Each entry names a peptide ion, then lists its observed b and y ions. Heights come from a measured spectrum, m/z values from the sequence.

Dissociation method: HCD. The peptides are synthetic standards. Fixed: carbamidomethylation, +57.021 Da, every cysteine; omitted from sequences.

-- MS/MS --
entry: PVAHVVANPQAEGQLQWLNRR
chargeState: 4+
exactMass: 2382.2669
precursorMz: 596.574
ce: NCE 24
MZ;Rel. Int.;ion
175.119;0.3;y1
203.116;0.6;b4 2+
252.650;2.5;b5 2+
268.166;0.5;b3
302.184;5.6;b6 2+
337.703;6.1;b7 2+
372.717;1.8;y5 2+
394.724;14.4;b8 2+
405.224;6.1;b4
436.746;0.4;y6 2+
443.251;2.9;b9 2+
457.581;0.6;y11 3+
493.288;2.3;y7 2+
504.293;7.9;b5
507.280;7.7;b10 2+
532.618;100.0;y13 3+
542.799;3.5;b11 2+
557.317;0.5;y8 2+
570.633;3.0;y14 3+
585.828;12.9;y9 2+
594.312;0.3;y15 3+
603.361;5.2;b6
607.320;0.7;b12 2+
627.334;0.4;y16 3+
650.349;18.5;y10 2+
674.398;7.9;b7
685.868;55.5;y11 2+
729.723;0.8;y19 3+
744.426;0.9;y5
749.897;10.5;y12 2+
756.402;0.4;b15 2+
762.745;0.4;y20 3+
788.441;32.8;b8
798.424;29.3;y13 2+
855.445;2.6;y14 2+
890.964;3.2;y15 2+
940.498;1.0;y16 2+
1013.553;0.5;b10

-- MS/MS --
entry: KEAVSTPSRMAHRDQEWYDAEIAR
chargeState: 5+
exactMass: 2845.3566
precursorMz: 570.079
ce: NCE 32
MZ;Rel. Int.;ion
175.119;57.2;y1
180.124;4.3;y3 2+
244.645;1.0;y4 2+
246.156;57.6;y2
258.145;9.5;b2
280.164;6.8;y5 2+
329.182;7.2;b3
359.240;100.0;y3
428.250;5.6;b4
478.762;1.8;b9 2+
488.283;73.3;y4
512.248;1.4;y8 2+
515.282;2.1;b5
522.932;3.1;b14 3+
559.320;58.5;y5
579.800;1.5;b11 2+
608.632;59.0;b16 3+
616.330;2.9;b6
648.330;2.4;b12 2+
670.659;43.0;b17 3+
674.347;52.9;y6
698.312;6.0;y11 2+
725.013;5.8;b18 3+
744.352;3.9;y18 3+
763.355;35.8;b19 3+
787.034;7.3;b20 3+
912.445;6.6;b16 2+
1023.489;2.8;y8
1116.024;2.9;y18 2+
1144.529;2.8;b19 2+

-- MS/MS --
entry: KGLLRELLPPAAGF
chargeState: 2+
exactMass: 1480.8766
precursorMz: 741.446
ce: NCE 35
MZ;Rel. Int.;ion
166.086;25.4;y1
186.124;1.4;b2
223.108;22.9;y2
294.145;7.2;y3
299.208;1.6;b3
365.182;1.4;y4
405.763;1.9;b7 2+
412.292;1.0;b4
462.235;23.4;y5
462.305;8.7;b8 2+
510.832;44.1;b9 2+
559.287;100.0;y6
559.358;12.5;b10 2+
568.393;3.9;b5
594.877;27.0;b11 2+
630.395;22.2;b12 2+
658.906;9.5;b13 2+
672.372;0.8;y7
697.436;4.2;b6
810.520;13.9;b7
923.604;71.6;b8
1020.656;4.6;b9
1070.599;0.9;y10
1188.746;6.4;b11
1259.783;2.5;b12
1296.767;0.4;y12
1316.805;1.4;b13
1353.789;1.3;y13

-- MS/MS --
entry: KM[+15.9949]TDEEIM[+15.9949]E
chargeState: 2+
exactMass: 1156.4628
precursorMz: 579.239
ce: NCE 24
MZ;Rel. Int.;ion
148.060;41.3;y1
276.138;5.4;b2
295.096;99.2;y2
377.185;4.3;b3
408.180;11.4;y3
432.194;21.5;b7 2+
492.212;4.7;b4
505.712;59.7;b8 2+
621.255;4.8;b5
750.297;32.4;b6
863.382;100.0;b7
1010.417;29.9;b8

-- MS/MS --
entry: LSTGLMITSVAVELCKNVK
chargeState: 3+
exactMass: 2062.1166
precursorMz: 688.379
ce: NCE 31
MZ;Rel. Int.;ion
147.113;22.1;y1
201.123;34.0;b2
359.193;17.1;b4
360.224;7.2;y3
381.221;4.1;y6 2+
488.319;3.8;y4
495.276;3.3;y8 2+
530.795;6.9;y9 2+
580.329;8.6;y10 2+
603.317;7.6;b6
623.845;13.0;y11 2+
648.350;18.4;y5
674.369;60.4;y12 2+
730.911;65.7;y13 2+
761.434;16.6;y6
796.431;100.0;y14 2+
852.973;19.8;y15 2+
881.484;51.8;y16 2+
890.476;34.6;y7
909.479;14.8;b17 2+
932.008;62.3;y17 2+
975.524;49.8;y18 2+
989.545;28.8;y8
1060.582;47.4;y9
1159.650;15.8;y10
1246.682;20.6;y11
1347.730;42.5;y12
1460.814;8.2;y13
1591.855;5.3;y14

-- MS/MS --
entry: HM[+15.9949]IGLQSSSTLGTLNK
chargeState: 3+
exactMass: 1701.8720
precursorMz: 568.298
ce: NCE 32
MZ;Rel. Int.;ion
147.113;7.5;y1
228.107;4.5;b4 2+
261.156;16.1;y2
284.649;5.3;b5 2+
285.102;6.5;b2
323.200;0.8;y6 2+
348.679;7.3;b6 2+
373.724;0.7;y7 2+
374.240;4.5;y3
392.195;4.8;b7 2+
398.186;4.1;b3
435.711;0.7;b8 2+
455.207;19.6;b4
475.287;3.6;y4
532.309;31.4;y5
568.291;100.0;b5
645.393;14.4;y6
696.350;14.2;b6
746.441;9.5;y7
783.382;3.5;b7
833.473;12.4;y8
870.414;2.3;b8
920.505;5.9;y9
1007.537;8.7;y10
1058.494;1.4;b10

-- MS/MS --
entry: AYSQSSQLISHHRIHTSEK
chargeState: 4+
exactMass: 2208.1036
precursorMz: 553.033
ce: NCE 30
MZ;Rel. Int.;ion
147.113;11.4;y1
235.108;32.1;b2
322.140;2.2;b3
363.187;2.2;y3
448.909;2.3;y11 3+
464.235;3.0;y4
504.273;2.7;y8 2+
558.301;9.2;y14 3+
572.802;3.7;y9 2+
587.311;33.0;y15 3+
616.315;37.8;b16 3+
616.318;37.8;y10 2+
629.998;9.5;y16 3+
659.008;63.3;y17 3+
672.860;30.2;y11 2+
713.363;7.9;y18 3+
714.378;7.6;y6
729.402;38.2;y12 2+
793.432;16.3;y13 2+
836.948;30.7;y14 2+
880.464;100.0;y15 2+

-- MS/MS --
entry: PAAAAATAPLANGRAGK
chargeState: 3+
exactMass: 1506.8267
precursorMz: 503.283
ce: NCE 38
MZ;Rel. Int.;ion
147.113;5.6;y1
169.097;42.9;b2
204.134;2.5;y2
240.134;45.2;b3
275.171;3.9;y3
301.672;1.7;y6 2+
311.171;36.9;b4
337.191;7.4;y7 2+
382.208;35.3;b5
393.733;3.5;y8 2+
431.272;1.5;y4
442.259;34.3;y9 2+
453.246;23.7;b6
477.778;3.4;y10 2+
488.294;13.9;y5
554.293;12.0;b7
599.339;1.0;y13 2+
602.337;41.5;y6
625.330;12.0;b8
670.376;0.8;y15 2+
673.374;100.0;y7
681.368;2.7;b16 2+
786.458;44.8;y8
883.511;92.9;y9
954.548;12.8;y10
1055.596;9.2;y11
1126.633;3.9;y12
1197.670;0.8;y13

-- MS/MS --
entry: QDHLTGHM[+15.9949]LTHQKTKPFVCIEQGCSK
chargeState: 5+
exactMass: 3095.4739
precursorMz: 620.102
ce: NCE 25
MZ;Rel. Int.;ion
147.113;17.7;y1
234.145;12.3;y2
244.093;13.0;b2
411.195;12.6;y7 2+
451.197;48.5;y4
491.210;20.8;y8 2+
579.255;87.9;y5
595.283;17.0;b5
708.298;100.0;y6
721.035;19.0;y18 3+
759.374;27.3;b19 3+
770.046;17.0;y19 3+
777.376;18.3;y13 2+
797.068;16.1;b20 3+
821.382;50.9;y7
841.424;25.2;y14 2+
981.413;21.2;y8

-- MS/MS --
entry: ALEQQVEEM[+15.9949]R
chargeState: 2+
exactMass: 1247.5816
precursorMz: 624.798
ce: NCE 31
MZ;Rel. Int.;ion
175.119;13.0;y1
185.128;82.9;b2
314.171;20.9;b3
322.154;24.0;y2
340.158;4.3;y5 2+
404.187;1.3;y6 2+
442.230;10.9;b4
451.197;40.1;y3
468.216;8.3;y7 2+
532.737;2.7;y8 2+
570.288;8.5;b5
580.240;100.0;y4
589.280;3.7;y9 2+
669.357;4.1;b6
679.308;80.7;y5
807.367;66.7;y6
935.425;47.1;y7
1064.468;41.3;y8
1074.477;0.8;b9

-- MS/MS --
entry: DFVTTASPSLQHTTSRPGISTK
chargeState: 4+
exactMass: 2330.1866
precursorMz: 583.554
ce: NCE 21
MZ;Rel. Int.;ion
147.113;5.3;y1
263.103;43.6;b2
362.171;22.0;b3
463.219;8.5;b4
504.942;1.9;y14 3+
537.293;21.0;y15 3+
566.304;30.2;y16 3+
589.983;37.5;y17 3+
602.351;5.7;y6
623.666;37.5;y18 3+
635.304;1.8;b6
657.348;100.0;y19 3+
690.371;34.8;y20 3+
756.910;2.3;y14 2+
805.436;27.3;y15 2+
848.952;13.4;y16 2+
884.471;18.3;y17 2+
934.995;10.8;y18 2+

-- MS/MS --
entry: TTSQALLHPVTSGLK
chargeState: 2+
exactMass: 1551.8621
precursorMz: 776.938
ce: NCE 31
MZ;Rel. Int.;ion
147.113;14.0;y1
203.103;15.0;b2
260.197;1.9;y2
317.218;4.7;y3
404.250;7.9;y4
418.193;6.3;b4
419.743;2.5;y8 2+
489.230;16.4;b5
505.298;15.3;y5
532.827;2.5;y10 2+
568.345;7.0;y11 2+
602.314;11.7;b6
604.366;5.8;y6
632.375;7.8;y12 2+
675.891;30.6;y13 2+
701.419;100.0;y7
715.398;5.8;b7
726.414;6.3;y14 2+
838.478;58.3;y8
852.457;16.1;b8
951.562;41.4;y9
1048.579;2.2;b10
1064.646;27.1;y10
1135.683;24.5;y11
1263.742;3.0;y12
1293.680;1.8;b13
1350.774;10.3;y13
1406.764;5.7;b14

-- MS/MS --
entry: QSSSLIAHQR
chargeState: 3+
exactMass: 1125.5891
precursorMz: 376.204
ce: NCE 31
MZ;Rel. Int.;ion
175.119;14.7;y1
216.098;1.1;b2
220.622;22.2;y3 2+
256.140;18.0;y4 2+
303.178;18.7;y2
312.682;22.9;y5 2+
369.224;12.5;y6 2+
412.741;11.4;y7 2+
440.236;43.2;y3
456.257;6.2;y8 2+
499.773;1.6;y9 2+
503.246;4.3;b5
511.274;100.0;y4
624.358;40.7;y5
737.442;6.6;y6
824.474;2.7;y7